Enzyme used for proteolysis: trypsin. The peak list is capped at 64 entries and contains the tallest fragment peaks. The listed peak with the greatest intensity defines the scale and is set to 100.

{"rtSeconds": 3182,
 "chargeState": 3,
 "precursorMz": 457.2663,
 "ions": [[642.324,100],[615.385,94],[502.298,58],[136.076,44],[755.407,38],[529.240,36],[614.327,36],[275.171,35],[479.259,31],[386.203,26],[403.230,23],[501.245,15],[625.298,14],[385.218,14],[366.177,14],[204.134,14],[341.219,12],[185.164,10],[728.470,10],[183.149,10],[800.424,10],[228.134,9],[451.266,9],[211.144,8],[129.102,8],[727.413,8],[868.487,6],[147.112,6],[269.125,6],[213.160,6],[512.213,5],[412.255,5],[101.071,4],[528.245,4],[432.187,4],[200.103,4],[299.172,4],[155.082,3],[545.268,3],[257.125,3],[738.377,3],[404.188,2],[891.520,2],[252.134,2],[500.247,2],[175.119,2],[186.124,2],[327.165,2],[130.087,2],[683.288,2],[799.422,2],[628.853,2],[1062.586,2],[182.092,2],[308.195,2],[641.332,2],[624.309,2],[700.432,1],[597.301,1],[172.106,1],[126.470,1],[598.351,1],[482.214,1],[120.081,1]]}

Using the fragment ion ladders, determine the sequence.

Precursor neutral mass is 1368.777 Da (m/z 457.2663, charge state 3+).

The y ladder begins at 19.018 (water plus a proton) and is read from the C-terminus:
y1 147.112: +128.094 = K
y2 204.134: +57.022 = G
y3 275.171: +71.037 = A
y4 403.230: +128.059 = Q
y5 502.298: +99.068 = V
y6 615.385: +113.087 = L/I
y7 728.470: +113.085 = L/I
y8 891.520: +163.050 = Y
y10 1062.586: +171.066 = a gap that could be G + N
Last y -> MH+ (whole peptide): 307.20 = a gap that this step does not resolve

b ions, from the N-terminus, starting at a proton (1.007):
b2 211.144: +210.137 = a gap that could be L/I + P
b3 308.195: +97.051 = P
b5 479.259: +171.064 = a gap that could be G + N
b6 642.324: +163.065 = Y
b7 755.407: +113.083 = L/I
b8 868.487: +113.080 = L/I

The steps fix [210.137 Da]P[171.064 Da]YLLVQAGK, where a mass stands for residues that they leave open. L stands for leucine or isoleucine, which have the same mass.

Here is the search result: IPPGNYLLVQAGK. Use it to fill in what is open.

210.137: IP, 210.137 by calculation
171.064: GN, 171.064 by calculation
Total: 1368.777 Da calculated, 1368.777 Da from the precursor.

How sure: 99%
Peak labels:
147.11  y1
204.13  y2
275.17  y3
403.23  y4
502.30  y5
615.39  y6
728.47  y7
891.52  y8
1062.59  y10
628.85  y12 2+
211.14  b2
308.20  b3
479.26  b5
642.32  b6
755.41  b7
868.49  b8
129.10  y1-H2O
130.09  y1-NH3
186.12  y2-H2O
385.22  y4-H2O
386.20  y4-NH3
598.35  y6-NH3
624.31  b6-H2O
625.30  b6-NH3
738.38  b7-NH3
183.15  a2
614.33  a6
727.41  a7
451.27  parent-H2O 3+
155.08  int(PG)
172.11  int(QA-CO)
185.16  int(LV-CO)
200.10  int(QA)
213.16  int(LV)
228.13  int(VQ)
252.13  int(PPG)
257.13  int(QAG)
269.13  int(PGN)
299.17  int(VQA)
341.22  int(LVQ)
366.18  int(PPGN)
412.26  int(LVQA)
432.19  int(PGNY)
529.24  int(PPGNY)
545.27  int(PGNYL)
101.07  imm. Q
136.08  imm. Y